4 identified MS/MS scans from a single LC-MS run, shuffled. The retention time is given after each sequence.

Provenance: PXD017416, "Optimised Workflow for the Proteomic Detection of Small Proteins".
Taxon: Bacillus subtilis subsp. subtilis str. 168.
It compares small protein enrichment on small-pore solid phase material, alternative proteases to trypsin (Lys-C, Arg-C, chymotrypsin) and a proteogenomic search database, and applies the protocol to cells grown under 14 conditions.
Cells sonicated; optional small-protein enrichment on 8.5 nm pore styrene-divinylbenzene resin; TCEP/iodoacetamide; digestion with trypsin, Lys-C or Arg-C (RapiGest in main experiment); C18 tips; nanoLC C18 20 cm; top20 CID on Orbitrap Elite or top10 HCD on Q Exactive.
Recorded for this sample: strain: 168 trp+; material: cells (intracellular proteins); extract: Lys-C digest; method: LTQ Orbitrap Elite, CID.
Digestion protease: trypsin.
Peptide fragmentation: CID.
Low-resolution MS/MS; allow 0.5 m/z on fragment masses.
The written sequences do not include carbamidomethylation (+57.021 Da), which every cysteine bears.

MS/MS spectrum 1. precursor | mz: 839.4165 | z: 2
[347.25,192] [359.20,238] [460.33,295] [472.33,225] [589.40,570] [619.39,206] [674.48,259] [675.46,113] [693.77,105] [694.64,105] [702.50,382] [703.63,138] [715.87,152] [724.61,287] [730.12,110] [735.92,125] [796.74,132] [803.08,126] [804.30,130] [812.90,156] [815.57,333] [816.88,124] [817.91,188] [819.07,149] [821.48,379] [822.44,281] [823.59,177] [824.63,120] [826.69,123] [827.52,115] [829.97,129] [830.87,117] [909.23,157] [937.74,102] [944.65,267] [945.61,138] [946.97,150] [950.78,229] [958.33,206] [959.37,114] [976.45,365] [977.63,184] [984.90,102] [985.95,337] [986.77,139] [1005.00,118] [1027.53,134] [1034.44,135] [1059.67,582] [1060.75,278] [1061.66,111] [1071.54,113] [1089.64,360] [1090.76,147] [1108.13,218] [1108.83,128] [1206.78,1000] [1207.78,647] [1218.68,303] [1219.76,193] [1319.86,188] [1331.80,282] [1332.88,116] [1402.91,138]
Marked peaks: 347.25: y3, 460.33: y4, 589.40: y5, 702.50: y6, 815.57: y7, 944.65: y8, 1059.67: y9, 1206.78: y10, 1319.86: y11, 724.61: y12^2, 359.20: b3, 472.33: b4, 619.39: b5, 976.45: b8, 1089.64: b9, 1218.68: b10, 1331.80: b11, 1402.91: b12, 1071.54: b9-H2O, 703.63: y6 iso1, 945.61: y8 iso1, 977.63: b8 iso1, 1060.75: y9 iso1, 1090.76: b9 iso1, 1207.78: y10 iso1, 1219.76: b10 iso1, 1332.88: b11 iso1
Likeliest peptide: DDQIFDELLELAEK [99%]
Eluted at 72.1 min

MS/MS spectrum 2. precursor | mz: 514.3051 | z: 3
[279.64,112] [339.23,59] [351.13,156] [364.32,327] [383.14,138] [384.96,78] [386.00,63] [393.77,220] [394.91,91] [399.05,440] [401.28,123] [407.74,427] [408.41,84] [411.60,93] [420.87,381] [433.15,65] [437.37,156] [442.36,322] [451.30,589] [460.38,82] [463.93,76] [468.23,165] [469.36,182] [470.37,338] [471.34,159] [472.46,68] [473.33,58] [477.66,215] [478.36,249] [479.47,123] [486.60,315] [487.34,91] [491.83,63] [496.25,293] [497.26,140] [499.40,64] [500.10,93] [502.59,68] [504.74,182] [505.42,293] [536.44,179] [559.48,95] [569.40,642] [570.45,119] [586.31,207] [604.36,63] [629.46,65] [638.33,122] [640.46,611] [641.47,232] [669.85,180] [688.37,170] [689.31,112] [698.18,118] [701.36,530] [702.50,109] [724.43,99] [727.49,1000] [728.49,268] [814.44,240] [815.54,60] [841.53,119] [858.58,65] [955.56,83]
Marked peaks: 470.37: y4, 569.40: y5, 640.46: y6, 727.49: y7, 364.32: y7^2, 420.87: y8^2, 955.56: y9, 586.31: b5, 701.36: b6, 814.44: b7, 407.74: b7^2, 451.30: b8^2, 486.60: b9^2, 536.44: b10^2, 698.18: b13^2, 442.36: b8-H2O^2, 570.45: y5 iso1, 702.50: b6 iso1, 728.49: y7 iso1, 815.54: b7 iso1
Likeliest peptide: TRNTLDISAVPILK [99%]
Eluted at 39.3 min

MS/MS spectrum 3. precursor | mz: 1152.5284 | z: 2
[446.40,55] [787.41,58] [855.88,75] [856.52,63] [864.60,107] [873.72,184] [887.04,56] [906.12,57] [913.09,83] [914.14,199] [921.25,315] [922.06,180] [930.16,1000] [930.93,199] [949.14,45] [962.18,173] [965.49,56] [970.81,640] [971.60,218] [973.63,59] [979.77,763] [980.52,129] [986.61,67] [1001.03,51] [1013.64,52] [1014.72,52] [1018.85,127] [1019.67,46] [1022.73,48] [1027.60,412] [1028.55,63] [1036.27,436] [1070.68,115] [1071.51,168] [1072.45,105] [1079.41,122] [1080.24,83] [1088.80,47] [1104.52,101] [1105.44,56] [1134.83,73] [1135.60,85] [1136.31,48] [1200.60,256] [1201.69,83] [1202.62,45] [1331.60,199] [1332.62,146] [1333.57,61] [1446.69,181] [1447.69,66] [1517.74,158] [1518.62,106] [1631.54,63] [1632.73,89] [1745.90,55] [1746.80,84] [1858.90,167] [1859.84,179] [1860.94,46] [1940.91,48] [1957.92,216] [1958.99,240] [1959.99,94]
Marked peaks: 446.40: y4, 787.41: y7, 973.63: y9, 1104.52: y10, 1071.51: b10, 1200.60: b11, 1331.60: b12, 1446.69: b13, 1517.74: b14, 1745.90: b16, 873.72: b16^2, 1858.90: b17, 930.16: b17^2, 1957.92: b18, 979.77: b18^2, 1036.27: b19^2, 1940.91: b18-NH3, 1072.45: b10 iso1, 1105.44: y10 iso1, 1201.69: b11 iso1, 1332.62: b12 iso1, 1447.69: b13 iso1, 1518.62: b14 iso1, 1859.84: b17 iso1, 1958.99: b18 iso1
Likeliest peptide: SAIANAEHNYEMDANNLVISQ [99%]
Eluted at 39.6 min

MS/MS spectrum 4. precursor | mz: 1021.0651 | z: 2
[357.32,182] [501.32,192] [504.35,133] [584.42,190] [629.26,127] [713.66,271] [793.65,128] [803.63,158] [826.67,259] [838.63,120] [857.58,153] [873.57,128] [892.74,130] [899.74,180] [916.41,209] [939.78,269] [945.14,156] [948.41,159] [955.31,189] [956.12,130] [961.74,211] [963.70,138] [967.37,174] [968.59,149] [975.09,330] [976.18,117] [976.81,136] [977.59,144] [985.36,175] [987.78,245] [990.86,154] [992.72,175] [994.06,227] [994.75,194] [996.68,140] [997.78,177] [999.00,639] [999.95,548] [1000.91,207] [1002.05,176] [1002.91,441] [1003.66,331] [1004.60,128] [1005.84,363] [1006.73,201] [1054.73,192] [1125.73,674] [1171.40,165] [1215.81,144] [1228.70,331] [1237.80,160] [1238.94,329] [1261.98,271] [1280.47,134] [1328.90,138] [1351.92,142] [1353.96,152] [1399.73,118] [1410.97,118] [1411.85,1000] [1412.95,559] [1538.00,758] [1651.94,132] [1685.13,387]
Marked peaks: 357.32: y3, 713.66: y7, 826.67: y8, 939.78: y9, 1125.73: y11, 1238.94: y12, 1353.96: y13, 1538.00: y15, 1651.94: y16, 504.35: b4, 803.63: b7, 916.41: b8, 1215.81: b11, 1328.90: b12, 1685.13: b16, 899.74: b8-NH3, 997.78: b9-H2O, 584.42: y6 or b5-NH3
Likeliest peptide: LFENPSDIVSLIEAGVPIK [99%]
Eluted at 70.6 min